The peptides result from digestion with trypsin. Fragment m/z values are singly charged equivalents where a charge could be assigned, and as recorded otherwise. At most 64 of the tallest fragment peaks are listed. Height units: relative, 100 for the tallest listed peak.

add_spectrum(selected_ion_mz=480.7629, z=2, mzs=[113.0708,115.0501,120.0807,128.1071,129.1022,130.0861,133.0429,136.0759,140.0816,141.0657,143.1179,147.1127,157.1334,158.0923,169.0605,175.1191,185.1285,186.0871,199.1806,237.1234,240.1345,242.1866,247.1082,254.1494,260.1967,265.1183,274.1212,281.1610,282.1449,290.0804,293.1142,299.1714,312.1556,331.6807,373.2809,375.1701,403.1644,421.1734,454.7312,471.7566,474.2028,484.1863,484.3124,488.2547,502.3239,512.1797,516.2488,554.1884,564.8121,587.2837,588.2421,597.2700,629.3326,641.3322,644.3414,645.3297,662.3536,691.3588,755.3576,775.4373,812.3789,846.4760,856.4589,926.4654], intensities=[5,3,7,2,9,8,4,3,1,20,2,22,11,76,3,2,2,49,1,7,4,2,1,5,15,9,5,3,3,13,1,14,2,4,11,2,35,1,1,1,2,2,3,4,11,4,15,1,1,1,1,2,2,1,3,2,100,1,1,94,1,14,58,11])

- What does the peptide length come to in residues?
  8 residues long.

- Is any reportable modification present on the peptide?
  Yes, it has carbamidomethylation on C4.

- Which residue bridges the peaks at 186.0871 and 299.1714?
  The interval measures 113.0843 and matches leucine or isoleucine (L/I), residue mass 113.0841.

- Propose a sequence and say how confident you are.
  NAIC[Carbamidomethyl]EILK
Estimated confidence: very strong, 99%

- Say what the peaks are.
  y(1)-H2O+ at 129.1022 | y(1)-NH3+ at 130.0861 | imm(C(cam)) at 133.0429 | y(1)+ at 147.1127 | internal AI-CO at 157.1334 | a(2)+ at 158.0923 | b(2)-NH3+ at 169.0605 | internal AI at 185.1285 | b(2)+ at 186.0871 | y(2)-H2O+ at 242.1866 | y(2)+ at 260.1967 | internal IC[Carbamidomethyl] at 274.1212 | b(3)-H2O+ at 281.1610 | b(3)-NH3+ at 282.1449 | internal C[Carbamidomethyl]E at 290.0804 | b(3)+ at 299.1714 | y(5)++ at 331.6807 | y(3)+ at 373.2809 | internal IC[Carbamidomethyl]E at 403.1644 | precursor-H2O++ at 471.7566 | internal AIC[Carbamidomethyl]E at 474.2028 | y(4)-H2O+ at 484.3124 | y(4)+ at 502.3239 | internal IC[Carbamidomethyl]EI at 516.2488 | b(5)+ at 588.2421 | y(5)-H2O+ at 644.3414 | y(5)-NH3+ at 645.3297 | y(5)+ at 662.3536 | y(6)+ at 775.4373 | y(7)+ at 846.4760

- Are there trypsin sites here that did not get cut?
  None.

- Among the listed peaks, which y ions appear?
  y1, y2, y3, y4, y5, y6 and y7.